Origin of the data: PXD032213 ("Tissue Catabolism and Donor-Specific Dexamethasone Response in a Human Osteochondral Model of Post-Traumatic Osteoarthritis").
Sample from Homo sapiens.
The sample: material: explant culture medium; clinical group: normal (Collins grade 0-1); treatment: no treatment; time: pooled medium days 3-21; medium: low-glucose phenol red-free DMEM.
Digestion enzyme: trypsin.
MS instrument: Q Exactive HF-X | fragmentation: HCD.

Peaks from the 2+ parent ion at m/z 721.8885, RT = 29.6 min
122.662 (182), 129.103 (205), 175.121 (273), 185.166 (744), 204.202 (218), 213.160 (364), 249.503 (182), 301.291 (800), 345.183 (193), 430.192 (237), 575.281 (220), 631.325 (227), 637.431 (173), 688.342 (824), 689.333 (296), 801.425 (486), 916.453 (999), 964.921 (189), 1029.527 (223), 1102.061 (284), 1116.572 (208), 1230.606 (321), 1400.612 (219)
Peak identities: {"175.121": "y1", "631.325": "y5", "688.342": "y6", "801.425": "y7", "916.453": "y8", "1029.527": "y9", "1116.572": "y10", "1230.606": "y11", "213.160": "b2", "185.166": "a2", "430.192": "internal NSLD"}
Proposed sequence: LVNSLDIGNDNIR, 99%
Mods: none
Chemical formula: C60H103N19O22
Calculated monoisotopic mass: 1441.7525 Da
Error: +6.9 ppm
Cleavages seen: 8 of 12
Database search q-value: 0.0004
From protein: Collagen alpha-3(VI) chain (COL6A3, P12111)
Position in protein: 665-677